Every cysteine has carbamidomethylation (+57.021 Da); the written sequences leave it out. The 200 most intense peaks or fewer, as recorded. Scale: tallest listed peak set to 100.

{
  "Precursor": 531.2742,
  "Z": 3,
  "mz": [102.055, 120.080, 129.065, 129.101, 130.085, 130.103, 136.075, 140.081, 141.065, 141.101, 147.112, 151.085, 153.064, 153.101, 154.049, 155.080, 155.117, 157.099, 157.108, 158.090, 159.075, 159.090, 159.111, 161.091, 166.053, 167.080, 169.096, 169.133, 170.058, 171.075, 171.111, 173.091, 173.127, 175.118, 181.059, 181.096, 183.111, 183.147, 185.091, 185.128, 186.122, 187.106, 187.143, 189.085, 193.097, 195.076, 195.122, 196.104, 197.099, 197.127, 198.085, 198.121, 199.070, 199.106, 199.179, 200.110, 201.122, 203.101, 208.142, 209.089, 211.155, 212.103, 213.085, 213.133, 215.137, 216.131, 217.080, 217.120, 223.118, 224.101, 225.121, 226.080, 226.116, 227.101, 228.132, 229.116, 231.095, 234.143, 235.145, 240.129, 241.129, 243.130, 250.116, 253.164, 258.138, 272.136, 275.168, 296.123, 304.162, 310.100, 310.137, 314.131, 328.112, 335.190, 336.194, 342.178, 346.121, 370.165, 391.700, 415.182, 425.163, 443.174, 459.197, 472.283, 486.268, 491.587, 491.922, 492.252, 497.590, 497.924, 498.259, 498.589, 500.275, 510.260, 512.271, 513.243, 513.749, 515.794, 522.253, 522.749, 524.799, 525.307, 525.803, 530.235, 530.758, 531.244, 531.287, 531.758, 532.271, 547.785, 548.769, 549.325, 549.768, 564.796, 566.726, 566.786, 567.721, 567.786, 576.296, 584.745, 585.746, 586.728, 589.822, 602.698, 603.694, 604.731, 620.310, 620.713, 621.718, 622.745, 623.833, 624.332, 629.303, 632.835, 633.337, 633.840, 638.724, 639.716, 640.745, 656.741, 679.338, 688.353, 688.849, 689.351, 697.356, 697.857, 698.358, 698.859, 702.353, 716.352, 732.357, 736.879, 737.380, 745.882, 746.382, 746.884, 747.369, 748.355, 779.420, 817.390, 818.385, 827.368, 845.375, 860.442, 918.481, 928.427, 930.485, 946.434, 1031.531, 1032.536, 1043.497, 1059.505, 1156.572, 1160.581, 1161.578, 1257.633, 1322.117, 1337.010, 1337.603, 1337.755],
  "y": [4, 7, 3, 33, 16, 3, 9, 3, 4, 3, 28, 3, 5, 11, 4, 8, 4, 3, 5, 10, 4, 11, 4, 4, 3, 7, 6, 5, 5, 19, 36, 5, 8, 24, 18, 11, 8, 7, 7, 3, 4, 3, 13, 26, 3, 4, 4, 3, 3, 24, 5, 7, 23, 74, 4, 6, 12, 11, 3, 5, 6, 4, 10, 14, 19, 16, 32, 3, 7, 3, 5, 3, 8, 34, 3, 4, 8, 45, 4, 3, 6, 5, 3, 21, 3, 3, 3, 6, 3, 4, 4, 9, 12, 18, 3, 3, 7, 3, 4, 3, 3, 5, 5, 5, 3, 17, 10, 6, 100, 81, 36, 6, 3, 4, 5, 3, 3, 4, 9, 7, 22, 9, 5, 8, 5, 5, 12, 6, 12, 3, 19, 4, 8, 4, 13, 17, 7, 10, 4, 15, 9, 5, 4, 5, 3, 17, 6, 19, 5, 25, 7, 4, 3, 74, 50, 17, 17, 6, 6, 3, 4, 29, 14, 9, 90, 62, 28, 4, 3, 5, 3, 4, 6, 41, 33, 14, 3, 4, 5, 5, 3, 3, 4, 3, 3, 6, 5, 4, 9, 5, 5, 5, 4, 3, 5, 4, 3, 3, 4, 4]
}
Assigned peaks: 147.112 [y1 +K], 234.143 [y2 +S], 335.190 [y3 +T], 549.325 [y5 +TL], 524.799 [y9(2+)], 632.835 [y11(2+) +SE], 697.356 [y12(2+) +E], 745.882 [y13(2+) +P], 497.590 [y13(3+)], 199.106 [b2 +TP], 415.182 [b4 +ES], 1043.497 [b9], 522.253 [b9(2+)], 1257.633 [b11 +TL], 129.101 [y1-H2O], 130.085 [y1-NH3], 216.131 [y2-H2O], 918.481 [y8-NH3], 515.794 [y9-H2O(2+)], 623.833 [y11-H2O(2+)], 688.353 [y12-H2O(2+)], 736.879 [y13-H2O(2+)], 181.096 [b2-H2O], 310.137 [b3-H2O], 513.243 [b9-H2O(2+)], 620.310 [b11-H2O(2+)], 171.111 [a2], 296.123 [internal-PES-H2O], 314.131 [internal-PES], 328.112 [internal-ESE-H2O], 346.121 [internal-ESE], 443.174 [internal-PESE], 500.275 [internal-EIRT], 102.055 [imm. E], 130.103 [y1-H2O 13C], 200.110 [b2 13C], 235.145 [y2 13C], 336.194 [y3 13C], 497.924 [y13(3+) 13C], 498.259 [y13(3+) 13C2], 498.589 [y13(3+) 13C3], 513.749 [b9-H2O(2+) 13C], 624.332 [y11-H2O(2+) 13C], 633.337 [y11(2+) 13C], 633.840 [y11(2+) 13C2], 688.849 [y12-H2O(2+) 13C], 689.351 [y12-H2O(2+) 13C2], 697.857 [y12(2+) 13C], 698.358 [y12(2+) 13C2], 698.859 [y12(2+) 13C3], 737.380 [y13-H2O(2+) 13C], 746.382 [y13(2+) 13C], 746.884 [y13(2+) 13C2]
Proposed peptide: TPESEIRTETLTSK
Match probability: 0.99
Modifications: none
Formula: C66H114N18O27
Calculated mass: 1590.8101 Da
Explained intensity: 51%
Backbone bonds with an ion: 9 of 13

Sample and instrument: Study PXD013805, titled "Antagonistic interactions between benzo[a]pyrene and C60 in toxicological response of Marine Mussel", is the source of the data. The material is from Mytilus galloprovincialis. Experimental condition: material: digestive gland. Proteolysis was carried out with trypsin. Mass spectrometer: LTQ Orbitrap Velos.